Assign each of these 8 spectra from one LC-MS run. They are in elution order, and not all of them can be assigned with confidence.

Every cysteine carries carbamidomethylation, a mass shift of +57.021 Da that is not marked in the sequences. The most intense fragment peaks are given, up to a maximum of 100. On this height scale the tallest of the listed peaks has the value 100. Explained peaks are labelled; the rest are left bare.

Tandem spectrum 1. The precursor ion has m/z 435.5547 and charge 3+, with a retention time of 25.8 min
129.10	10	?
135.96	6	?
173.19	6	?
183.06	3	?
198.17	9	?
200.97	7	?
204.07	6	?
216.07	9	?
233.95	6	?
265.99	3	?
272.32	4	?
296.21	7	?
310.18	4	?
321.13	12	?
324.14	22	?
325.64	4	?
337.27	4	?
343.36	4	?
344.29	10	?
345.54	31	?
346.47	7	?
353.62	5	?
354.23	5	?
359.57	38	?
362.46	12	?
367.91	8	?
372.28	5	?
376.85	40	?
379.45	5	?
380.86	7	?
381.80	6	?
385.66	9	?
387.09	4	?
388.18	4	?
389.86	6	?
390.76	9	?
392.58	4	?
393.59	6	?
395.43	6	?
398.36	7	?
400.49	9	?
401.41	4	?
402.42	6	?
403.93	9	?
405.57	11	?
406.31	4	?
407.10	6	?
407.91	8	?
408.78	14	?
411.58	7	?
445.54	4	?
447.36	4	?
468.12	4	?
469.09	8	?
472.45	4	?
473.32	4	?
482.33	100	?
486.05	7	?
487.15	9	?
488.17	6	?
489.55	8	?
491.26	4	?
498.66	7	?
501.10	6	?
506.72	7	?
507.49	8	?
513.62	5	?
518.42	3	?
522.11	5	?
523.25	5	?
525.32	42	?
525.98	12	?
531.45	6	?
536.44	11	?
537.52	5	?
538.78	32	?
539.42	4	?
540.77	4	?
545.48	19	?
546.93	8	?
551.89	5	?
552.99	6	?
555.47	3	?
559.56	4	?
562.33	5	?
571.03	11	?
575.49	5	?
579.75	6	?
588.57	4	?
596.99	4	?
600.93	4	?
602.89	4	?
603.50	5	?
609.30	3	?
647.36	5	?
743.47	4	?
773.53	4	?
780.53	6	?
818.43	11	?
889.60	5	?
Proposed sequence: no peptide assigned

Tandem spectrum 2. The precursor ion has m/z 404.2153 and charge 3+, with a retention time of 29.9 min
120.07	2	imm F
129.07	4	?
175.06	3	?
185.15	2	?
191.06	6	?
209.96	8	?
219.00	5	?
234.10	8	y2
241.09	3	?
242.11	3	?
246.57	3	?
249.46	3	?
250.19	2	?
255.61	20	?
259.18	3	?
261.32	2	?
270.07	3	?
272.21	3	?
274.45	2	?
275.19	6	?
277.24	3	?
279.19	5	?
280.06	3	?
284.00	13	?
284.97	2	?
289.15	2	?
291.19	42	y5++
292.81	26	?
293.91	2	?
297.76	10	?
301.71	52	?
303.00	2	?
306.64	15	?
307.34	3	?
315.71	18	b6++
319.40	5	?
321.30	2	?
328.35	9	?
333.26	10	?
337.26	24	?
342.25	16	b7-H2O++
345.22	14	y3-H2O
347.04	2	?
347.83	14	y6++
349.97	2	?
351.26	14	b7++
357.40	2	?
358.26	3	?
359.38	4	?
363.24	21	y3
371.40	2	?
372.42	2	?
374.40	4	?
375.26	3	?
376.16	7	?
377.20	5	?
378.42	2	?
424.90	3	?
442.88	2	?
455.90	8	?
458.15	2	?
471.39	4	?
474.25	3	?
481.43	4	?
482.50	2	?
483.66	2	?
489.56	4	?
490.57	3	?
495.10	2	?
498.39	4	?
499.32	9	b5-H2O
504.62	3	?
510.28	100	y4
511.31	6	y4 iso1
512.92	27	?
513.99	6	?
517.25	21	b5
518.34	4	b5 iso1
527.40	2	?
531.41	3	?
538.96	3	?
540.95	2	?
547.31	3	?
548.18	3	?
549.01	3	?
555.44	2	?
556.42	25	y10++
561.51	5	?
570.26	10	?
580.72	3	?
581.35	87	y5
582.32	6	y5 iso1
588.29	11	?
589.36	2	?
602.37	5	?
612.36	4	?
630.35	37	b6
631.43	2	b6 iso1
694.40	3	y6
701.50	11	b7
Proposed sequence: VKDSSLAFESK
Match probability: 99%
Close rivals: nothing close
Mods: none | Organism: Mus musculus

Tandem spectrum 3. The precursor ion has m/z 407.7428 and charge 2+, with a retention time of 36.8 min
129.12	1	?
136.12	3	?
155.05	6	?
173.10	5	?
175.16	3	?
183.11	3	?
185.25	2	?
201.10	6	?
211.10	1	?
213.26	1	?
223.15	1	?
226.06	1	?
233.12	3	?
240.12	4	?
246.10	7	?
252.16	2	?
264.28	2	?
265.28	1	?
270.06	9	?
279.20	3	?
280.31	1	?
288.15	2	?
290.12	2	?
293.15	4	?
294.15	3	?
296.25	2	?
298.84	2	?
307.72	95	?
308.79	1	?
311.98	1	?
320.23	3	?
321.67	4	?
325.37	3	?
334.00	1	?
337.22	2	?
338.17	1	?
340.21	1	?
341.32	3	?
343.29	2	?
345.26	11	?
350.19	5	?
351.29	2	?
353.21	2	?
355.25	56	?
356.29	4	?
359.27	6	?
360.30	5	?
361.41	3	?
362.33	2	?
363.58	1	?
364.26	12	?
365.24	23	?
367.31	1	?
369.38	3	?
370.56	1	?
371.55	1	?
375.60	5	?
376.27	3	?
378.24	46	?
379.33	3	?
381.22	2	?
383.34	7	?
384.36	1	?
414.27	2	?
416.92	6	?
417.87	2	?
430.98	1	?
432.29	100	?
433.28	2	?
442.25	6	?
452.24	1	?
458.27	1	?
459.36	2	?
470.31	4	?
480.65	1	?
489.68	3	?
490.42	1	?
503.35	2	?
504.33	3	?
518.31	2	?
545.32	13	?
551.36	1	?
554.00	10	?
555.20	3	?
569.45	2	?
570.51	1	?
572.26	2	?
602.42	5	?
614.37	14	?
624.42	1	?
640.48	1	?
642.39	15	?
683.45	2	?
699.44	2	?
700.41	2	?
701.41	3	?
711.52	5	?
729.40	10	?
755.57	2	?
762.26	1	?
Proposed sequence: unidentified

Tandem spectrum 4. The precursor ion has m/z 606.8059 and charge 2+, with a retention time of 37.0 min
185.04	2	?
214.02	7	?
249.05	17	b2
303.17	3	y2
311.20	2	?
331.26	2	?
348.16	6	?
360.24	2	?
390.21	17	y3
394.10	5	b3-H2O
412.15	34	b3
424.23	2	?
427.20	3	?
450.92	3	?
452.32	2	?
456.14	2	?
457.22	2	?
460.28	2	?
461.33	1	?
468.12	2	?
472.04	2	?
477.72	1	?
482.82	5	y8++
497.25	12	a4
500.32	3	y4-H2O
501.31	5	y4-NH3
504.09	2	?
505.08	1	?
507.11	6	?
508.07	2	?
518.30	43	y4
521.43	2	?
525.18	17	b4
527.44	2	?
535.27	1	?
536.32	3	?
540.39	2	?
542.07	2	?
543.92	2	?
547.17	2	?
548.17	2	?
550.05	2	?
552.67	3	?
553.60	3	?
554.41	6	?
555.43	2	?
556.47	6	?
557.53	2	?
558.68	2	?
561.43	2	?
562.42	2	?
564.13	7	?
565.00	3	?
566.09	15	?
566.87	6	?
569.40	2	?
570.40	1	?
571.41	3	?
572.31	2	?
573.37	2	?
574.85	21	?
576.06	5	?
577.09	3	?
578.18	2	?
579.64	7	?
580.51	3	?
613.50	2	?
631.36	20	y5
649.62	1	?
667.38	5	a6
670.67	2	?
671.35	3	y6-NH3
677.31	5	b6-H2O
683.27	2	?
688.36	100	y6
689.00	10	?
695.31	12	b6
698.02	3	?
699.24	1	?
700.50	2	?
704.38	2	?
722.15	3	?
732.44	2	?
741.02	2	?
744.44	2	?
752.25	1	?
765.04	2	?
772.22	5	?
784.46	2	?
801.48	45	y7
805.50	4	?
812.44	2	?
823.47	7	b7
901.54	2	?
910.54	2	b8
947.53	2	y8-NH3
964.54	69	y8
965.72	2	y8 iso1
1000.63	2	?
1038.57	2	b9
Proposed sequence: TM(ox)YLGIQSQR
Match probability: 99%
Close rivals: nothing close
Mods: oxidation on M2

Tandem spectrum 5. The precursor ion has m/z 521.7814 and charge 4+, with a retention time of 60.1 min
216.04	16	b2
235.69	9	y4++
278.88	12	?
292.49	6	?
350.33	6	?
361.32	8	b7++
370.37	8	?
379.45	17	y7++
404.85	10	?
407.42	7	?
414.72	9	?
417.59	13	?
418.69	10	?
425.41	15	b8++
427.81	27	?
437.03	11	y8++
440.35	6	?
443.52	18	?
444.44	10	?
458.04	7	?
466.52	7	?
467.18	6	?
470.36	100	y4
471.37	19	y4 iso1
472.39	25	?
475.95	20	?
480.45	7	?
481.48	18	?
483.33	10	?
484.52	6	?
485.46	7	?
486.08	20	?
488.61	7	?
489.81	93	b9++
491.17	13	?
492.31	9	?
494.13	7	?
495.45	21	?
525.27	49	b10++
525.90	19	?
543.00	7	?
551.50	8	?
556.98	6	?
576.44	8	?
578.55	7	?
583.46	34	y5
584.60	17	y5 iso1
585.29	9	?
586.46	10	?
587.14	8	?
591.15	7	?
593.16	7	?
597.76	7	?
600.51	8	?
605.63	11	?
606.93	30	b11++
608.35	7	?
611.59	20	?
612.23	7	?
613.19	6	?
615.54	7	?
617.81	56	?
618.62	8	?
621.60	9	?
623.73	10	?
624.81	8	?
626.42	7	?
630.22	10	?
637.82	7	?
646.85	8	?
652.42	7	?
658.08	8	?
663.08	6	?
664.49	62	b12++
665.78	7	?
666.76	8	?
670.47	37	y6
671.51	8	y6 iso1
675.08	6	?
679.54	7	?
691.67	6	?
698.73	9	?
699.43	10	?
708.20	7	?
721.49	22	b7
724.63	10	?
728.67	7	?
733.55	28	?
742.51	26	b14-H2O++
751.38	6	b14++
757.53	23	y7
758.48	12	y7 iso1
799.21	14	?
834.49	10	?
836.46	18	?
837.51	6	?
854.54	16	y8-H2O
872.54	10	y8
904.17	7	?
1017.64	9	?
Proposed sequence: SQVVHVAQEAYDSSLPLIK
Match probability: 99%
Close rivals: nothing close
Mods: none

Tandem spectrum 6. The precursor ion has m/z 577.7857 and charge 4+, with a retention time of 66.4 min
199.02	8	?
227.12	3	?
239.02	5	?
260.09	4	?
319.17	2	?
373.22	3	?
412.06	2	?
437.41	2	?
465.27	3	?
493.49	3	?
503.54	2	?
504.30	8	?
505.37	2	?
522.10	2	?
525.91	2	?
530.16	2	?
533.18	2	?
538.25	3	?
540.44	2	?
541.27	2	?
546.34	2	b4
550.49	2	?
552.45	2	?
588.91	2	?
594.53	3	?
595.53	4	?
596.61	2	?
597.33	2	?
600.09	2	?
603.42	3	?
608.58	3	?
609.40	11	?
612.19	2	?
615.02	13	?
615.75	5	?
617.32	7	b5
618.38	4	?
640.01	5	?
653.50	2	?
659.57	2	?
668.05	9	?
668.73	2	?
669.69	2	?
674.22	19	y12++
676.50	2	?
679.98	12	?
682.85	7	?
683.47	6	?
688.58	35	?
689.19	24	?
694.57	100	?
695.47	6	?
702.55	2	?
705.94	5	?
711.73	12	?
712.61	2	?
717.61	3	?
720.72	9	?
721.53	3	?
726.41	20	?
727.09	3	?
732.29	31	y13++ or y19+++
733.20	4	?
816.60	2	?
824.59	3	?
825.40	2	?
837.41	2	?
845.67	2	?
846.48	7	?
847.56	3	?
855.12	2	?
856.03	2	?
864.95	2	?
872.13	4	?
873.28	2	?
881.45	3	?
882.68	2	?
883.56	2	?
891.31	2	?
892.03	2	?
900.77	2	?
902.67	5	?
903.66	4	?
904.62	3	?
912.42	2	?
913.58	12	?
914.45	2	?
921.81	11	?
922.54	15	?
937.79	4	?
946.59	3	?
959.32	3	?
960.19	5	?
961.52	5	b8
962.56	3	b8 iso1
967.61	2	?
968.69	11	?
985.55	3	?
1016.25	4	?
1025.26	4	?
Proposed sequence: IYLRAKTDCPADLANDTENK
Match probability: 98%
Close rivals: nothing close
Mods: only the fixed ones | Organism: Rattus norvegicus

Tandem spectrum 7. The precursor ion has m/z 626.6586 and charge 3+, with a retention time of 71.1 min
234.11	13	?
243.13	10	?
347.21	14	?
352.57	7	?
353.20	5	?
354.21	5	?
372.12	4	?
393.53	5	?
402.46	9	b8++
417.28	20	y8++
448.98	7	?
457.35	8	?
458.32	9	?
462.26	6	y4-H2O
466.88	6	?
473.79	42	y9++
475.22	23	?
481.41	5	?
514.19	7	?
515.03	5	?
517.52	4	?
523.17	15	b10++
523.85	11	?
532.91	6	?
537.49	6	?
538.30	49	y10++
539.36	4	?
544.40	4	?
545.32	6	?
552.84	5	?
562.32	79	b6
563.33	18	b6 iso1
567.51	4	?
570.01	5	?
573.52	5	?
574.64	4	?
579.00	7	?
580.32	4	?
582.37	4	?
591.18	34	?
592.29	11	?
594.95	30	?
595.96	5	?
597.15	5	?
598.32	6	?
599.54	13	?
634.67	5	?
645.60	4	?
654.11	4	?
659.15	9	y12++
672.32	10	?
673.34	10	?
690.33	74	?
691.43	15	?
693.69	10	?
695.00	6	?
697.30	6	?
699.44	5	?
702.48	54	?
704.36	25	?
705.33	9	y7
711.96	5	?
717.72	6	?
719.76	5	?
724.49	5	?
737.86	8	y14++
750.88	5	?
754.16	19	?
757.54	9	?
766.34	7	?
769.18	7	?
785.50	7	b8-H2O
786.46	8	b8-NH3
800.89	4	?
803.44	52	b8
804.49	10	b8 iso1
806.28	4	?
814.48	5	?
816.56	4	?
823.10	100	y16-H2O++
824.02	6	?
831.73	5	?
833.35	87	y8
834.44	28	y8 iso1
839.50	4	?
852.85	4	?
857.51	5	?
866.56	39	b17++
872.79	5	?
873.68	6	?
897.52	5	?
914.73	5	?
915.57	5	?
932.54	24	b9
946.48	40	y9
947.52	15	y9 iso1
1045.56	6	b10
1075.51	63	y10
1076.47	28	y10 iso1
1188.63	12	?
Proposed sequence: SKSTSALKELQGAPM(ox)EGK
Match probability: 65%
Close rivals: SKSTSAKLELQGAPM(ox)EGK (20%)
Two adjacent residues could be the other way round.

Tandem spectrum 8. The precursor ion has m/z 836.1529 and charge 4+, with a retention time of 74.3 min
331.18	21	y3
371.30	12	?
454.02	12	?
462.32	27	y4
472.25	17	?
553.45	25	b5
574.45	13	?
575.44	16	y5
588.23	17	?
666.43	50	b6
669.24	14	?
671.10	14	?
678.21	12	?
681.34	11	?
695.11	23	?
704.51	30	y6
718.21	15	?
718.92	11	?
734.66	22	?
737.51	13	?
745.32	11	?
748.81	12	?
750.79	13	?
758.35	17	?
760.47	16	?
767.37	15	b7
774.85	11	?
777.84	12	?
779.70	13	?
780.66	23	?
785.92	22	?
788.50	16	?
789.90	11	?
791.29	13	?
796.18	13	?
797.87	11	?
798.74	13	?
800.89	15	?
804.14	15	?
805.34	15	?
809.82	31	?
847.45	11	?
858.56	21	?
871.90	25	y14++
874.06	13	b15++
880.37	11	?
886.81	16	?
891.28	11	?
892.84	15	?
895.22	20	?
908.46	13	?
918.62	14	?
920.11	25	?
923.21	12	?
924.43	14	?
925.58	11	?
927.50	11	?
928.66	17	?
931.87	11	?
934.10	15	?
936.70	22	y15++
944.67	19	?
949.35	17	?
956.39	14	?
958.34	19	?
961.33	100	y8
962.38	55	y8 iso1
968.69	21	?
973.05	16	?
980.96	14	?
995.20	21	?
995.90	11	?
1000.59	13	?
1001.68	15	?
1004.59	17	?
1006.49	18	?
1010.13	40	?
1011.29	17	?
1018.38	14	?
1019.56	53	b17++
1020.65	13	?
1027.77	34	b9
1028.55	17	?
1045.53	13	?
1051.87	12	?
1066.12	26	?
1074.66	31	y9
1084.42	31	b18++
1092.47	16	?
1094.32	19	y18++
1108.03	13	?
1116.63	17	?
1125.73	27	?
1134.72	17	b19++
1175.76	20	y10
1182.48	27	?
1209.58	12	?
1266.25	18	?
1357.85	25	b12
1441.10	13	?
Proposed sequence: (pyro)-QVLDNLTMEKSDLEM(ox)QYETLQEELMALK
Match probability: 98%
Close rivals: nothing close
Mods: cyclisation to pyroglutamate on the N-terminus and oxidation on M15 | Organism: Homo sapiens

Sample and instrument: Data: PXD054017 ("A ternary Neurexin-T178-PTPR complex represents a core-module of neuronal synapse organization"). Organisms in this study: Mus musculus and Rattus norvegicus. Recorded for this sample: material: brain membrane fraction; treatment: affinity purification with anti-XKR6; method: Orbitrap Elite, CID top10. Protease used: trypsin. Fragment m/z values are accurate only to about 0.5.